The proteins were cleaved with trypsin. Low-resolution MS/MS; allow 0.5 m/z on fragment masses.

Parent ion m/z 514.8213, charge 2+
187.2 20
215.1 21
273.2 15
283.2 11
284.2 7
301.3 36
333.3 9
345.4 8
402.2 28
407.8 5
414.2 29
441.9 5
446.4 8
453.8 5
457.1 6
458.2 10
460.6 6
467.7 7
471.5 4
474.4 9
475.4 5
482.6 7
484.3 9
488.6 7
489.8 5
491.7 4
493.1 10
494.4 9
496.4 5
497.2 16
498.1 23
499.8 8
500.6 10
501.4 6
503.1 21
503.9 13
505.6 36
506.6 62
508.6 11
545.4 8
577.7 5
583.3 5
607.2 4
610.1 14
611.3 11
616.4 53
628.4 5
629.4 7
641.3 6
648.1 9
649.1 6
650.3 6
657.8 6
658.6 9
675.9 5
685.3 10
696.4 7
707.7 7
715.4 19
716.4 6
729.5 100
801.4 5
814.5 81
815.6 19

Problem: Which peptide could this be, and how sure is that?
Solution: TIVGLVLEGK, probability 0.99

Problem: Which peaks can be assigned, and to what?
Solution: 187.2 = a2 | 215.1 = b2 | 273.2 = y5^2 | 333.3 = y3 | 446.4 = y4 | 484.3 = b5 | 505.6 = parent-H2O^2 | 506.6 = parent-NH3^2 | 583.3 = b6 | 641.3 = y6-NH3 | 658.6 = y6 | 696.4 = b7 | 715.4 = y7 | 716.4 = y7+i | 814.5 = y8 | 815.6 = y8+i